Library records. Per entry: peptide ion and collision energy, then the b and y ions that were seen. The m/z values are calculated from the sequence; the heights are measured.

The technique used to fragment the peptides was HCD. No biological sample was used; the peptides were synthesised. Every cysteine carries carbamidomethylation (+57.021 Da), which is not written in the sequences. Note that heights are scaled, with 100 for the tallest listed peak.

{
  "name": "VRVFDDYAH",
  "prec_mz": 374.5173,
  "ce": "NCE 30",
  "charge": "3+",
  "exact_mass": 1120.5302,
  "peak_list": [[156.077,100,"y1"],[227.114,51,"y2"],[256.177,59,"b2"],[355.245,43,"b3"],[390.177,21,"y3"],[502.314,20,"b4"],[505.204,17,"y4"],[617.341,17,"b5"],[620.231,11,"y5"],[732.367,9,"b6"]]
}

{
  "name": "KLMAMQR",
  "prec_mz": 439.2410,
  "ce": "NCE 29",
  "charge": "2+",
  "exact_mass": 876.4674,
  "peak_list": [[175.119,10,"y1"],[242.186,6,"b2"],[303.178,2,"y2"],[373.227,3,"b3"],[434.218,6,"y3"],[505.255,25,"y4"],[636.296,100,"y5"],[749.380,69,"y6"]]
}

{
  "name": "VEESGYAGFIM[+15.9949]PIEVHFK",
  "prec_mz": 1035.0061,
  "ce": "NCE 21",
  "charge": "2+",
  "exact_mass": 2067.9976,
  "peak_list": [[229.118,5,"b2"],[294.181,22,"y2"],[358.161,6,"b3"],[431.240,31,"y3"],[445.193,4,"b4"],[502.214,7,"b5"],[530.309,25,"y4"],[659.351,25,"y5"],[665.278,25,"b6"],[702.871,5,"y12++"],[736.315,34,"b7"],[784.403,9,"y13++"],[793.336,16,"b8"],[812.913,20,"y14++"],[856.429,33,"y15++"],[869.488,100,"y7"],[888.419,5,"b16++"],[920.951,47,"y16++"],[940.405,32,"b9"],[961.953,18,"b17++"],[985.472,11,"y17++"],[1016.523,73,"y8"],[1053.489,32,"b10"],[1129.607,48,"y9"],[1200.524,39,"b11"],[1276.676,21,"y10"],[1333.697,74,"y11"],[1404.734,53,"y12"],[1410.661,13,"b13"],[1539.704,9,"b14"],[1567.798,6,"y13"],[1624.819,9,"y14"],[1638.772,13,"b15"],[1775.831,10,"b16"]]
}

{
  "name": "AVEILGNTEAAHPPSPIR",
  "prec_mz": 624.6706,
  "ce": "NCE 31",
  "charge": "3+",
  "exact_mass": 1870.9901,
  "peak_list": [[171.113,59,"b2"],[175.119,17,"y1"],[300.155,61,"b3"],[333.700,6,"y6++"],[385.256,10,"y3"],[402.230,4,"y7++"],[413.239,25,"b4"],[473.267,7,"y9++"],[526.324,3,"b5"],[537.788,7,"y10++"],[569.341,12,"y5"],[588.312,12,"y11++"],[645.333,12,"y12++"],[666.393,100,"y6"],[673.844,86,"y13++"],[730.386,63,"y14++"],[786.928,18,"y15++"],[803.452,13,"y7"],[851.450,29,"y16++"],[874.489,7,"y8"],[945.526,6,"y9"]]
}

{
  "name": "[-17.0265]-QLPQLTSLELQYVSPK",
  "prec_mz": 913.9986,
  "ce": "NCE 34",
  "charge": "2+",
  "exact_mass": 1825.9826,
  "peak_list": [[147.113,15,"y1"],[225.123,3,"b2"],[244.166,62,"y2"],[322.176,16,"b3"],[331.198,100,"y3"],[430.266,19,"y4"],[450.235,62,"b4"],[563.319,34,"b5"],[593.329,30,"y5"],[664.366,29,"b6"],[721.388,19,"y6"],[751.398,4,"b7"],[801.940,9,"y14++"],[834.472,23,"y7"],[864.483,3,"b8"],[963.515,34,"y8"],[993.525,4,"b9"],[1076.599,22,"y9"],[1163.631,57,"y10"],[1264.678,58,"y11"],[1377.762,25,"y12"],[1397.731,2,"b12"],[1505.821,4,"y13"]]
}

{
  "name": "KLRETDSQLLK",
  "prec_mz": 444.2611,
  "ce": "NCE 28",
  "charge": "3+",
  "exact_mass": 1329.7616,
  "peak_list": [[147.113,37,"y1"],[242.186,3,"b2"],[260.197,14,"y2"],[264.169,1,"b4++"],[294.689,1,"y5++"],[314.692,1,"b5++"],[372.206,6,"b6++"],[373.281,6,"y3"],[415.722,11,"b7++"],[479.751,32,"b8++"],[501.340,2,"y4"],[536.293,30,"b9++"],[545.299,15,"y9++"],[588.372,15,"y5"],[592.835,10,"b10++"],[601.841,100,"y10++"],[703.398,5,"y6"],[743.405,3,"b6"],[804.446,2,"y7"],[933.489,2,"y8"],[958.495,9,"b8"],[1071.579,6,"b9"]]
}

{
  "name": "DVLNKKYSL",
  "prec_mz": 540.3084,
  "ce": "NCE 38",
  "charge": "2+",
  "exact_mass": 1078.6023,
  "peak_list": [[132.102,27,"y1"],[215.103,100,"b2"],[219.134,42,"y2"],[328.187,12,"b3"],[376.719,27,"y6++"],[382.197,8,"y3"],[433.261,38,"y7++"],[482.795,4,"y8++"],[510.292,58,"y4"],[638.387,38,"y5"],[698.420,8,"b6"],[752.430,46,"y6"],[861.483,8,"b7"],[865.514,27,"y7"]]
}

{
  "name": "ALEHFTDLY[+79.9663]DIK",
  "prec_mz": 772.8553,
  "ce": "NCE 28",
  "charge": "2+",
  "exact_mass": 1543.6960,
  "peak_list": [[147.113,61,"y1"],[185.128,9,"b2"],[260.197,87,"y2"],[375.224,10,"y3"],[451.230,42,"b4"],[598.298,34,"b5"],[616.273,96,"y9++"],[680.795,37,"y10++"],[699.346,10,"b6"],[731.338,26,"y5"],[814.373,32,"b7"],[846.365,13,"y6"],[927.457,9,"b8"],[947.412,46,"y7"],[1094.481,70,"y8"],[1285.514,100,"b10"],[1398.598,34,"b11"]]
}

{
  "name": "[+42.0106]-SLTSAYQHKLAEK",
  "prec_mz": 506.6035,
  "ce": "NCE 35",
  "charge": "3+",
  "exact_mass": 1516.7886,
  "peak_list": [[147.113,80,"y1"],[243.134,9,"b2"],[276.155,16,"y2"],[344.182,9,"b3"],[347.193,31,"y3"],[363.219,7,"y6++"],[427.248,11,"y7++"],[460.277,32,"y4"],[508.780,42,"y8++"],[544.298,46,"y9++"],[587.814,86,"y10++"],[588.372,12,"y5"],[638.338,100,"y11++"],[694.880,10,"y12++"],[725.430,52,"y6"],[853.489,17,"y7"],[1016.552,15,"y8"],[1087.589,9,"y9"]]
}

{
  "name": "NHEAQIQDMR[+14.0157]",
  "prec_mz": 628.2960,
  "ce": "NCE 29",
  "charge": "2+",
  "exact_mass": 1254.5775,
  "peak_list": [[189.135,10,"y1"],[252.109,100,"b2"],[320.175,96,"y2"],[381.152,41,"b3"],[452.189,11,"b4"],[563.261,13,"y4"],[571.275,51,"y9++"],[580.247,11,"b5"],[676.345,28,"y5"],[804.403,32,"y6"],[875.440,76,"y7"],[936.417,10,"b8"],[1004.483,100,"y8"]]
}

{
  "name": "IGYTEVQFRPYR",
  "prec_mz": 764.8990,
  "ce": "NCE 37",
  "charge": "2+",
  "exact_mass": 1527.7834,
  "peak_list": [[171.113,25,"b2"],[175.119,89,"y1"],[334.176,18,"b3"],[433.735,7,"y6++"],[435.235,100,"y3"],[483.269,57,"y7++"],[547.785,11,"b9++"],[564.266,11,"b5"],[591.336,7,"y4"],[598.315,21,"y9++"],[663.335,4,"b6"],[679.846,21,"y10++"],[708.357,46,"y11++"],[738.405,7,"y5"],[791.393,4,"b7"],[866.463,14,"y6"],[938.462,11,"b8"],[965.532,11,"y7"],[1094.574,21,"y8"],[1195.622,7,"y9"],[1354.679,11,"b11"],[1415.707,7,"y11"]]
}

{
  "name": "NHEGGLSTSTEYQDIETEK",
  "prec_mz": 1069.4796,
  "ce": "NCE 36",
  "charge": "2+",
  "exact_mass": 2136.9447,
  "peak_list": [[147.113,16,"y1"],[252.109,100,"b2"],[276.155,8,"y2"],[377.203,26,"y3"],[381.152,38,"b3"],[438.173,5,"b4"],[495.195,18,"b5"],[506.246,22,"y4"],[608.279,20,"b6"],[619.330,27,"y5"],[695.311,5,"b7"],[734.357,25,"y6"],[862.415,6,"y7"],[1025.479,22,"y8"],[1113.481,15,"b11"],[1154.521,6,"y9"],[1519.630,4,"b14"],[1530.681,6,"y13"]]
}